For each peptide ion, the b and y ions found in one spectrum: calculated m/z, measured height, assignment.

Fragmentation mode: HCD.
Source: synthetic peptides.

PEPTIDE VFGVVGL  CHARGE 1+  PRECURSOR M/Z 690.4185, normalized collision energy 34
132.10/3.0% [y1]
189.12/4.0% [y2]
247.14/30.0% [b2]
288.19/19.0% [y3]
304.17/100.0% [b3]
387.26/2.0% [y4]
403.23/98.0% [b4]
444.28/3.0% [y5]
502.30/18.0% [b5]
559.32/7.0% [b6]
591.35/3.0% [y6]

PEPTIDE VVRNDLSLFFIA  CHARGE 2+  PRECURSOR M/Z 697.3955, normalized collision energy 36
203.14/21.0% [y2]
350.21/2.0% [y3]
355.25/3.0% [b3]
392.72/3.0% [b7^2]
449.26/3.0% [b8^2]
469.29/1.0% [b4]
584.32/24.0% [b5]
697.39/8.0% [y6]
784.43/34.0% [b7]
897.52/92.0% [b8]
1044.58/100.0% [b9]
1191.65/45.0% [b10]

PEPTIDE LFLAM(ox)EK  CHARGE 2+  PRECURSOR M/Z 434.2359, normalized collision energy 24
261.16/36.0% [b2]
276.16/2.0% [y2]
304.16/3.0% [y5^2]
374.24/2.0% [b3]
377.69/5.0% [y6^2]
423.19/6.0% [y3]
494.23/24.0% [y4]
607.31/100.0% [y5]
754.38/29.0% [y6]

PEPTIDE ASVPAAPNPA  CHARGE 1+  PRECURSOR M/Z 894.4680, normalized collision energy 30
187.11/80.0% [y2]
258.14/10.0% [b3]
301.15/11.0% [y3]
355.20/5.0% [b4]
398.20/100.0% [y4]
426.23/34.0% [b5]
469.24/30.0% [y5]
497.27/69.0% [b6]
708.37/18.0% [b8]

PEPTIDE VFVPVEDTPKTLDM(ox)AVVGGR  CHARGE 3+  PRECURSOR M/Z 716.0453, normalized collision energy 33
175.12/4.0% [y1]
232.14/1.0% [y2]
247.14/100.0% [b2]
289.16/12.0% [y3]
346.21/6.0% [b3]
388.23/15.0% [y4]
487.30/9.0% [y5]
558.34/7.0% [y6]
581.82/3.0% [y11^2]
630.34/19.0% [y12^2]
680.87/10.0% [y13^2]
705.37/11.0% [y7]
738.38/6.0% [y14^2]
802.90/29.0% [y15^2]
852.44/17.0% [y16^2]
900.96/65.0% [y17^2]
933.48/6.0% [y9]
950.50/7.0% [y18^2]
1034.53/9.0% [y10]
1162.62/3.0% [y11]
1259.68/16.0% [y12]
1360.73/3.0% [y13]

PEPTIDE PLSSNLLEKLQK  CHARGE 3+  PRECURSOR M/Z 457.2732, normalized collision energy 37
147.11/45.0% [y1]
211.14/62.0% [b2]
275.17/46.0% [y2]
298.18/40.0% [b3]
379.74/5.0% [y6^2]
385.21/22.0% [b4]
388.26/81.0% [y3]
436.28/5.0% [y7^2]
493.31/4.0% [y8^2]
499.25/71.0% [b5]
516.35/59.0% [y4]
536.82/8.0% [y9^2]
580.34/13.0% [y10^2]
612.34/51.0% [b6]
636.88/3.0% [y11^2]
645.39/100.0% [y5]
758.48/82.0% [y6]
854.46/2.0% [b8]
871.56/22.0% [y7]
985.60/8.0% [y8]
1072.64/7.0% [y9]
1159.67/4.0% [y10]

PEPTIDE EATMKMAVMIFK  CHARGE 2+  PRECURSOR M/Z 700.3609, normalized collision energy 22
147.11/40.0% [y1]
201.09/10.0% [b2]
294.18/92.0% [y2]
302.13/37.0% [b3]
407.27/19.0% [y3]
433.18/16.0% [b4]
484.28/8.0% [y8^2]
497.23/11.0% [b9^2]
538.31/25.0% [y4]
549.80/12.0% [y9^2]
553.77/10.0% [b10^2]
561.27/13.0% [b5]
600.32/100.0% [y10^2]
627.31/8.0% [b11^2]
635.84/62.0% [y11^2]
637.37/13.0% [y5]
692.31/30.0% [b6]
708.41/37.0% [y6]
763.35/13.0% [b7]
839.45/81.0% [y7]
862.42/22.0% [b8]
967.55/39.0% [y8]
993.46/26.0% [b9]
1098.59/21.0% [y9]
1106.54/59.0% [b10]
1199.63/8.0% [y10]
1253.61/24.0% [b11]

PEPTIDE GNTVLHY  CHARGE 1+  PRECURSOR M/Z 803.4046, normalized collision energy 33
172.07/5.0% [b2]
273.12/31.0% [b3]
319.14/100.0% [y2]
372.19/19.0% [b4]
432.22/22.0% [y3]
485.27/5.0% [b5]
531.29/3.0% [y4]
622.33/19.0% [b6]
632.34/1.0% [y5]

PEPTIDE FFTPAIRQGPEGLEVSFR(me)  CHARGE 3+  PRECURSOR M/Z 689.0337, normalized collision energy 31
189.13/3.0% [y1]
295.14/16.0% [b2]
396.19/6.0% [b3]
423.24/2.0% [y3]
522.30/4.0% [y4]
651.35/7.0% [y5]
694.87/6.0% [y12^2]
751.41/11.0% [y13^2]
786.93/11.0% [y14^2]
821.45/4.0% [y7]
835.45/100.0% [y15^2]
885.98/42.0% [y16^2]
950.49/3.0% [y8]
959.51/3.0% [y17^2]

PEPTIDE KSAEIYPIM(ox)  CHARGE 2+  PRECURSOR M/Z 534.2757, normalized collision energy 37
166.05/100.0% [y1]
216.13/2.0% [b2]
279.14/9.0% [y2]
287.17/2.0% [b3]
376.19/15.0% [y3]
416.21/8.0% [b4]
529.30/22.0% [b5]
539.25/4.0% [y4]
692.36/50.0% [b6]
789.41/9.0% [b7]
902.50/6.0% [b8]

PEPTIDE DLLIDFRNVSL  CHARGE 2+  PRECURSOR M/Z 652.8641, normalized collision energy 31
132.10/17.3% [y1]
219.13/28.6% [y2]
229.12/100.0% [b2]
342.20/73.5% [b3]
455.29/4.1% [b4]
494.27/1.0% [b8^2]
588.35/7.1% [y5]
735.41/39.8% [y6]
850.44/82.7% [y7]
873.48/2.0% [b7]
963.53/57.1% [y8]
987.53/9.2% [b8]
1076.61/21.4% [y9]
1086.59/11.2% [b9]
1173.63/4.1% [b10]

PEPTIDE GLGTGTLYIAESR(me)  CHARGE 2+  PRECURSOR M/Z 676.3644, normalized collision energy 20
171.11/10.0% [b2]
189.13/4.0% [y1]
228.13/7.0% [b3]
276.17/14.0% [y2]
329.18/29.0% [b4]
386.20/8.0% [b5]
405.21/19.0% [y3]
476.25/45.0% [y4]
487.25/10.0% [b6]
512.28/1.0% [y9^2]
562.80/15.0% [y10^2]
589.33/46.0% [y5]
591.31/67.0% [y11^2]
600.34/22.0% [b7]
647.85/5.0% [y12^2]
752.39/100.0% [y6]
763.40/13.0% [b8]
865.48/42.0% [y7]
876.48/15.0% [b9]
947.52/7.0% [b10]
966.53/26.0% [y8]
1023.55/54.0% [y9]
1076.56/7.0% [b11]
1124.59/8.0% [y10]
1163.59/4.0% [b12]
1181.62/20.0% [y11]

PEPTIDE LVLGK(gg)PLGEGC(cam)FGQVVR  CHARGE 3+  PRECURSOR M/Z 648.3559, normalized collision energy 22
175.12/2.0% [y1]
213.16/31.0% [b2]
274.19/2.0% [y2]
326.24/4.0% [b3]
353.21/1.0% [y6^2]
373.26/2.0% [y3]
433.22/2.0% [y7^2]
461.73/2.0% [y8^2]
501.31/1.0% [y4]
554.76/2.0% [y10^2]
558.34/9.0% [y5]
619.83/2.0% [b11^2]
625.40/6.0% [b5]
659.83/23.0% [y12^2]
693.37/1.0% [b12^2]
705.40/7.0% [y6]
780.90/6.0% [y13^2]
809.41/28.0% [y14^2]
865.43/2.0% [y7]
865.95/100.0% [y15^2]
915.49/5.0% [y16^2]
922.46/5.0% [y8]
1021.60/1.0% [b9]
1108.52/3.0% [y10]
1318.66/8.0% [y12]